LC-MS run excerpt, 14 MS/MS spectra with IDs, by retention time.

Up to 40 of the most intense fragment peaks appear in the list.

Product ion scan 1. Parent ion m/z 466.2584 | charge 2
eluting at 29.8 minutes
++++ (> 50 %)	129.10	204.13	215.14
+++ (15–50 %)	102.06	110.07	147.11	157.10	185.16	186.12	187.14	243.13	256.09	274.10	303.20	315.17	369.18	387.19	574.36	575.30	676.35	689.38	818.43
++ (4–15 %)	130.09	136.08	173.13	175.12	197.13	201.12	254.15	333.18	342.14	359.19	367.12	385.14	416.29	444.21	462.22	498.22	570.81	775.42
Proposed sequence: LEDGTLVGK (prob. 0.99)
Mods: none; Monoisotopic mass: 930.5022 Da; Share of listed intensity explained: 61%; From protein: peptidylprolyl isomerase (BVRB_7g168220, A0A0J8BZW3)
Annotation: 102.06 = imm. E | 129.10 = y1-H2O | 130.09 = y1-NH3 | 147.11 = y1 | 186.12 = y2-H2O | 204.13 = y2 | 215.14 = a2 | 243.13 = b2 | 256.09 = internal-DGT-H2O | 274.10 = internal-DGT | 303.20 = y3 | 387.19 = internal-DGTL | 416.29 = y4 | 498.22 = b5-H2O | 574.36 = y6 | 689.38 = y7 | 818.43 = y8
Likely interfering peptide: GVVTLEEGK/2 at m/z 466.26, with 157.10 = b2 | 333.18 = y3 | 462.22 = y4 | 575.30 = y5 | 676.35 = y6 | 775.42 = y7

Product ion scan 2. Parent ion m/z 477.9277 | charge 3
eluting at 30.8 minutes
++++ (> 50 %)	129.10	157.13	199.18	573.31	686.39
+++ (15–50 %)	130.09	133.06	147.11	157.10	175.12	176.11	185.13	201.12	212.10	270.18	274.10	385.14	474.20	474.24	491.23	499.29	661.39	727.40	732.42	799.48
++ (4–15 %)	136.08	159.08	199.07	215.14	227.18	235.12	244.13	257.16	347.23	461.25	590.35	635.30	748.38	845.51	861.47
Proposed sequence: ALESADLAADKLSK (prob. 0.99)
Mods: none; Monoisotopic mass: 1430.7617 Da; Share of listed intensity explained: 34%; From protein: 3-oxoacyl-[acyl-carrier-protein] synthase I, chloroplastic (BVRB_003100, A0A0J8B483)
Annotation: 129.10 = y1-H2O | 130.09 = y1-NH3 | 147.11 = y1 | 157.13 = a2 | 185.13 = b2 | 274.10 = internal-SAD | 347.23 = y3 | 590.35 = y5 | 661.39 = y6 | 732.42 = y7 | 845.51 = y8
Likely interfering peptide: GVLIVNNAR/2 at m/z 478.29, with 157.10 = b2 | 175.12 = y1 | 270.18 = b3 | 474.24 = y4 | 573.31 = y5 | 686.39 = y6 | 799.48 = y7

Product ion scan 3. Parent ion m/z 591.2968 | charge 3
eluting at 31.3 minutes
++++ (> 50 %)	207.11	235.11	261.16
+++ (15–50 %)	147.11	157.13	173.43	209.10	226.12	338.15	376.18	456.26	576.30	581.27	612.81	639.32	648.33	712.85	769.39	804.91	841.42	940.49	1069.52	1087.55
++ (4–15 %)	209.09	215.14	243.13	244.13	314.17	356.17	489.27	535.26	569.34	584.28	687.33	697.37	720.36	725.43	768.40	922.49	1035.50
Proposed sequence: YALEAHFVHQSLDNK (prob. 0.99)
Mods: none; Monoisotopic mass: 1770.8689 Da; Share of listed intensity explained: 73%; From protein: Carbonic anhydrase (BVRB_7g179200, A0A0J8B744)
Annotation: 147.11 = y1 | 207.11 = a2 | 209.10 = internal-AH | 215.14 = internal-LE-CO | 235.11 = b2 | 243.13 = internal-LE | 244.13 = y2-NH3 | 261.16 = y2 | 314.17 = internal-ALE | 338.15 = internal-EAH | 356.17 = internal-AHF | 376.18 = y3 | 489.27 = y4 | 576.30 = y5 | 612.81 = y10++ | 639.32 = y11-H2O++ | 648.33 = y11++ | 687.33 = y6-NH3 | 712.85 = y12++ | 769.39 = y13++ | 804.91 = y14++ | 841.42 = y7 | 940.49 = y8 | 1087.55 = y9

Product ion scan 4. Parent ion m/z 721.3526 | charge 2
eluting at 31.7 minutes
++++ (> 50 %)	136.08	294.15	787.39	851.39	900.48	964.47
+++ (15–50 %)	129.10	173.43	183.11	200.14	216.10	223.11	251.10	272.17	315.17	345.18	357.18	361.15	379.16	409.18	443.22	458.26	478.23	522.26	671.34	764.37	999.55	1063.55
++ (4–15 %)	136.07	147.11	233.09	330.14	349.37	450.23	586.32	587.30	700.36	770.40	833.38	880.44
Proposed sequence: YSQVLSNQLDM(+15.99)K (prob. 0.99)
Mods: oxidation on M11; Monoisotopic mass: 1440.6919 Da; Share of listed intensity explained: 85%; From protein: 40S ribosomal protein S18 (BVRB_005520, A0A0J8B411)
Annotation: 129.10 = y1-H2O | 136.08 = imm. Y | 147.11 = y1 | 216.10 = internal-SQ | 223.11 = a2 | 233.09 = b2-H2O | 251.10 = b2 | 294.15 = y2 | 315.17 = internal-SQV | 330.14 = internal-SNQ | 345.18 = y3-CH4SO | 357.18 = internal-QLD | 361.15 = b3-H2O | 379.16 = b3 | 409.18 = y3 | 443.22 = internal-LSNQ | 450.23 = a4 | 458.26 = y4-CH4SO | 478.23 = b4 | 522.26 = y4 | 586.32 = y5-CH4SO | 587.30 = y10-H2O++ | 700.36 = y6-CH4SO | 764.37 = y6 | 787.39 = y7-CH4SO | 833.38 = y7-H2O | 851.39 = y7 | 900.48 = y8-CH4SO | 964.47 = y8 | 999.55 = y9-CH4SO | 1063.55 = y9

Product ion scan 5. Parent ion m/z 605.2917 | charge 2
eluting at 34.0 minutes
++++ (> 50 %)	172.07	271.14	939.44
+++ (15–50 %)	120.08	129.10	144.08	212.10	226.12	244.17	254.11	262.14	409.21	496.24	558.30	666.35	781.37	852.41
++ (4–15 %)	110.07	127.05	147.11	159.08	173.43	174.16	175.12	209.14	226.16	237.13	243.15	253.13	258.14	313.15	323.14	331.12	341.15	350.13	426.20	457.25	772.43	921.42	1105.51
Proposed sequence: NGVSADGLSFDK (prob. 0.99)
Mods: none; Monoisotopic mass: 1208.5673 Da; Share of listed intensity explained: 76%; From protein: fructokinase (Q42645)
Annotation: 120.08 = imm. F | 129.10 = y1-H2O | 144.08 = a2 | 147.11 = y1 | 159.08 = internal-SA | 172.07 = b2 | 243.15 = a3 | 253.13 = b3-H2O | 254.11 = b3-NH3 | 258.14 = internal-VSA | 262.14 = y2 | 271.14 = b3 | 331.12 = internal-SADG | 341.15 = b4-NH3 | 350.13 = internal-SFD | 409.21 = y3 | 496.24 = y4 | 666.35 = y6 | 781.37 = y7 | 852.41 = y8 | 921.42 = y9-H2O | 939.44 = y9

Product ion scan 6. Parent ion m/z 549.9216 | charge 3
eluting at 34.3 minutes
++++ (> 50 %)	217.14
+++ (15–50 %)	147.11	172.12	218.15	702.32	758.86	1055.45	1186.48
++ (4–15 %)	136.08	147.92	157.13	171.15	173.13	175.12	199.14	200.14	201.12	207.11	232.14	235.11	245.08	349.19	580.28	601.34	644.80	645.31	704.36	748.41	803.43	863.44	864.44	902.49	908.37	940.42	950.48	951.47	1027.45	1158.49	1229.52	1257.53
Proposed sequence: MIDEAADRYSFMAK (prob. 0.99)
Mods: none; Monoisotopic mass: 1646.7433 Da; Share of listed intensity explained: 52%; From protein: Prolyl endopeptidase (BVRB_008180, A0A0J8B2U4)
Annotation: 136.08 = imm. Y | 147.11 = y1 | 200.14 = y2-H2O | 201.12 = y2-NH3 | 207.11 = internal-SF-CO | 217.14 = a2 | 218.15 = y2 | 235.11 = internal-SF | 245.08 = internal-DE | 349.19 = y3 | 580.28 = y10++ | 644.80 = y11++ | 645.31 = y11++ iso1 | 702.32 = y12++ | 758.86 = y13++

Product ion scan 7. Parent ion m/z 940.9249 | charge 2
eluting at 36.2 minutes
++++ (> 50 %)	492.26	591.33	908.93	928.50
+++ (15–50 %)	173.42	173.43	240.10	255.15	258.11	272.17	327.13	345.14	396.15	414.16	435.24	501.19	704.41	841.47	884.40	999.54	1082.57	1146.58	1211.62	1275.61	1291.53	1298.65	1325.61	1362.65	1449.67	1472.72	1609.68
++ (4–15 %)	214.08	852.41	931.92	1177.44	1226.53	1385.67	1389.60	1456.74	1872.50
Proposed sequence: (+42.01)-ASGSSSSEM(+15.99)ASHIVGYPR (prob. 0.99)
Mods: acetylation on the N-terminus and oxidation on M9; Monoisotopic mass: 1879.8370 Da; Share of listed intensity explained: 86%; From protein: 5-methyltetrahydropteroyltriglutamate--homocysteine methyltransferase (BvMS1, Q4H1G2)
Annotation: 240.10 = b3-H2O | 255.15 = y2-NH3 | 258.11 = b3 | 272.17 = y2 | 327.13 = b4-H2O | 345.14 = b4 | 414.16 = b5-H2O | 435.24 = y3 | 492.26 = y4 | 501.19 = b6-H2O | 591.33 = y5 | 704.41 = y6 | 841.47 = y7 | 852.41 = y17-CH4SO++ | 884.40 = y17++ | 908.93 = precursor-CH4SO++ | 928.50 = y8 | 931.92 = precursor-H2O++ | 999.54 = y9 | 1082.57 = y10-CH4SO | 1146.58 = y10 | 1177.44 = b12 | 1211.62 = y11-CH4SO | 1226.53 = b13-CH4SO | 1275.61 = y11 | 1298.65 = y12-CH4SO | 1325.61 = b14-CH4SO | 1362.65 = y12 | 1389.60 = b14 | 1449.67 = y13 | 1472.72 = y14-CH4SO | 1609.68 = b16

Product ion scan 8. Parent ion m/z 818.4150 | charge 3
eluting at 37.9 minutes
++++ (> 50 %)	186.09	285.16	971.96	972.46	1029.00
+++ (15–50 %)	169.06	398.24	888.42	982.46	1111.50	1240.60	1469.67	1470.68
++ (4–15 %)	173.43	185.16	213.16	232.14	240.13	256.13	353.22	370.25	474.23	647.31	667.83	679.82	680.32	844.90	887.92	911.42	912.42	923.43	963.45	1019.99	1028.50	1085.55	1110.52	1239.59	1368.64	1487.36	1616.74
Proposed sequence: ANVILPASAFTEKEATYANTEGR (prob. 0.99)
Mods: none; Monoisotopic mass: 2452.2234 Da; Share of listed intensity explained: 78%; From protein: NADH dehydrogenase [ubiquinone] iron-sulfur protein 1, mitochondrial (BVRB_2g047050, A0A0J8E7U9)
Annotation: 169.06 = b2-NH3 | 185.16 = internal-VI-CO | 186.09 = b2 | 213.16 = internal-VI | 232.14 = y2 | 256.13 = internal-PAS | 285.16 = b3 | 370.25 = a4 | 398.24 = b4 | 474.23 = internal-PASAF | 647.31 = y6 | 887.92 = y16++ | 888.42 = y16++ iso1 | 911.42 = y8 | 923.43 = y17++ | 963.45 = y18-NH3++ | 971.96 = y18++ | 972.46 = y18++ iso1 | 982.46 = y9 | 1019.99 = y19-NH3++ | 1028.50 = y19++ | 1111.50 = y10 | 1239.59 = y11 | 1240.60 = y11 iso1 | 1368.64 = y12 | 1469.67 = y13 | 1470.68 = y13 iso1 | 1616.74 = y14

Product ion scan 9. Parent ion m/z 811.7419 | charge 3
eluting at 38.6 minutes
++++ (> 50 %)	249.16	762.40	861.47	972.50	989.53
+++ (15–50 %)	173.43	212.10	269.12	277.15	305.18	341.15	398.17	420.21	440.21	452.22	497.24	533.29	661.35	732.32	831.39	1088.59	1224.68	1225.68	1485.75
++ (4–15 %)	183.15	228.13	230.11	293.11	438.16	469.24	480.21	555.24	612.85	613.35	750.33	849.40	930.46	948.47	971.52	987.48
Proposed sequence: LYEGEGTVVGPNEVQVTQIDGTK (prob. 0.99)
Mods: none; Monoisotopic mass: 2432.2071 Da; Share of listed intensity explained: 81%; From protein: Glutathione reductase (gr, Q947L4)
Annotation: 212.10 = internal-PN | 228.13 = internal-VQ | 230.11 = internal-TQ | 249.16 = a2 | 269.12 = internal-GPN | 277.15 = b2 | 293.11 = internal-YE | 305.18 = y3 | 341.15 = internal-PNE | 398.17 = internal-GPNE | 420.21 = y4 | 440.21 = internal-PNEV | 533.29 = y5 | 661.35 = y6 | 732.32 = b7-H2O | 750.33 = b7 | 762.40 = y7 | 831.39 = b8-H2O | 849.40 = b8 | 861.47 = y8 | 930.46 = b9-H2O | 948.47 = b9 | 971.52 = y9-H2O | 972.50 = y9-NH3 | 987.48 = b10-H2O | 989.53 = y9 | 1088.59 = y10 | 1485.75 = y14

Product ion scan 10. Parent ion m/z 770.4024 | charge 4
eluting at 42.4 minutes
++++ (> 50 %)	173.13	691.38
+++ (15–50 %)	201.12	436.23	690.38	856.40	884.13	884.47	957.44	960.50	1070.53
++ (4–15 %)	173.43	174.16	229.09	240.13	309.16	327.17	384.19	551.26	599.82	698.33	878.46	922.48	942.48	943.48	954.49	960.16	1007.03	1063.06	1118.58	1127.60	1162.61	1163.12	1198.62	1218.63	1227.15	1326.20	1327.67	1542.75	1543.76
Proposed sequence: SLGGNPTQAQLKDIISQEKLTSAFDFNR (prob. 0.99)
Mods: none; Monoisotopic mass: 3077.5782 Da; Share of listed intensity explained: 69%; From protein: EF-hand domain-containing protein (BVRB_3g055710, A0A0J8CV90)
Annotation: 173.13 = a2 | 201.12 = b2 | 229.09 = internal-GGN | 240.13 = b3-H2O | 309.16 = internal-PTQ-H2O | 327.17 = internal-PTQ | 436.23 = y3 | 551.26 = y4 | 599.82 = y10++ | 698.33 = y5 | 856.40 = y7 | 884.13 = y23+++ | 884.47 = y23+++ iso1 | 942.48 = y16++ | 957.44 = y8 | 960.16 = y26+++ | 960.50 = y26+++ iso1 | 1063.06 = y18++ | 1070.53 = y9 | 1118.58 = y19-NH3++ | 1162.61 = y20++ | 1163.12 = y20++ iso1 | 1198.62 = y10 | 1327.67 = y11 | 1542.75 = y13 | 1543.76 = y13 iso1

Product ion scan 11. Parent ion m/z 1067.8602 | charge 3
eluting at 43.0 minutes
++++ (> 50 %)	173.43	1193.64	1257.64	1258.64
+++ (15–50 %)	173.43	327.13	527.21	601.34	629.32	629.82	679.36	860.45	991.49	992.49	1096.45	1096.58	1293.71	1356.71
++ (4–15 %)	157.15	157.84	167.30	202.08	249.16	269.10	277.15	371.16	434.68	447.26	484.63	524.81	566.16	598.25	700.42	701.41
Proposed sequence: YIAVGNEIMPNDAEAGSIVPAM(+15.99)QNVQNALR (prob. 0.90)
Mods: oxidation on M22; Monoisotopic mass: 3200.5594 Da; Share of listed intensity explained: 72%; From protein: Glucan endo-1,3-beta-D-glucosidase (Glu2, Q9XFW8)
Annotation: 249.16 = a2 | 277.15 = b2 | 327.13 = internal-PND | 447.26 = b4 | 527.21 = internal-PNDAE | 598.25 = internal-PNDAEA | 601.34 = y5 | 629.32 = y11++ | 629.82 = y11++ iso1 | 700.42 = y6 | 860.45 = b8 | 991.49 = b9 | 992.49 = b9 iso1 | 1096.58 = y10-CH4SO | 1193.64 = y11-CH4SO | 1257.64 = y11 | 1258.64 = y11 iso1 | 1356.71 = y12

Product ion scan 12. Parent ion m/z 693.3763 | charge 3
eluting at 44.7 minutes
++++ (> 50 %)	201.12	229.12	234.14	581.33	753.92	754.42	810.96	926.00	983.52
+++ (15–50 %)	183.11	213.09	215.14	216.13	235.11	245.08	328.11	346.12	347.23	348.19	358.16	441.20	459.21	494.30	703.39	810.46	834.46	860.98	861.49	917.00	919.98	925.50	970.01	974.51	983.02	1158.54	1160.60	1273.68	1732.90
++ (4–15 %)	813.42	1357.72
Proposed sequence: LDETLTAQRNEIISFLSK (prob. 0.99)
Mods: none; Monoisotopic mass: 2077.1055 Da; Share of listed intensity explained: 79%; From protein: Sucrose synthase (SBSS2, Q6SJP5)
Annotation: 201.12 = a2 | 215.14 = internal-TL | 216.13 = y2-H2O | 229.12 = b2 | 234.14 = y2 | 235.11 = internal-SF | 245.08 = internal-DE | 328.11 = internal-DET-H2O | 346.12 = internal-DET | 347.23 = y3 | 348.19 = internal-ISF | 358.16 = b3 | 441.20 = b4-H2O | 459.21 = b4 | 494.30 = y4 | 581.33 = y5 | 703.39 = y12++ | 753.92 = y13++ | 754.42 = y13++ iso1 | 810.46 = y14++ | 810.96 = y14++ iso1 | 860.98 = y15++ | 861.49 = y15++ iso1 | 925.50 = y16++ | 926.00 = y16++ iso1 | 974.51 = y17-NH3++ | 983.02 = y17++

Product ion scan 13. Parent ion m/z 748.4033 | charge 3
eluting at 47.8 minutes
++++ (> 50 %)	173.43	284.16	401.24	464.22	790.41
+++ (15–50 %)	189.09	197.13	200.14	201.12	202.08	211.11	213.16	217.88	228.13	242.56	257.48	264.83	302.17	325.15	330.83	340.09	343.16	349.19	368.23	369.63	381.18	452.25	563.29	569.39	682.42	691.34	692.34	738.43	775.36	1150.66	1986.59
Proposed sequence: TSIVIGGLQLEDNLVQVDMAK (prob. 0.90)
Mods: none; Monoisotopic mass: 2242.1879 Da; Share of listed intensity explained: 51%; From protein: Peptidase A1 domain-containing protein (BVRB_008150, A0A0J8DX57)
Annotation: 189.09 = b2 | 200.14 = y2-H2O | 201.12 = y2-NH3 | 213.16 = internal-IV | 228.13 = internal-NL | 284.16 = b3-H2O | 302.17 = b3 | 343.16 = internal-DNL | 349.19 = y3 | 401.24 = b4 | 452.25 = y8++ | 464.22 = y4 | 563.29 = y5 | 691.34 = y6 | 790.41 = y7

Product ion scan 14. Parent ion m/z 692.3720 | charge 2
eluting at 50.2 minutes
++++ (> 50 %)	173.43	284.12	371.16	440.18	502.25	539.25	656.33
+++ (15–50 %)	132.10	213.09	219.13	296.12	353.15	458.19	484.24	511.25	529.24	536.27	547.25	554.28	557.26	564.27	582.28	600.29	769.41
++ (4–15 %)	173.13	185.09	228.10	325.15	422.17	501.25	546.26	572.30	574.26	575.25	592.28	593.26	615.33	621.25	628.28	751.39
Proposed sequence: (-17.03)-QTTGSVVLIPDASL (prob. 0.99)
Mods: cyclisation to pyroglutamate on the N-terminus; Monoisotopic mass: 1382.7293 Da; Share of listed intensity explained: 65%; From protein: Probable quinone oxidoreductase (BVRB_3g067950, A0A0J8E6S4)
Annotation: 132.10 = y1 | 185.09 = a2 | 213.09 = b2 | 219.13 = y2 | 284.12 = internal-PDA | 296.12 = b3-H2O | 353.15 = b4-H2O | 371.16 = b4 | 440.18 = b5-H2O | 458.19 = b5 | 484.24 = y5-H2O | 502.25 = y5 | 539.25 = b6-H2O | 557.26 = b6 | 615.33 = y6 | 656.33 = b7 | 751.39 = b8-H2O | 769.41 = b8

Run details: Cleaved with trypsin. For these measurements the instrument was Orbitrap Fusion and fragmentation was done by HCD.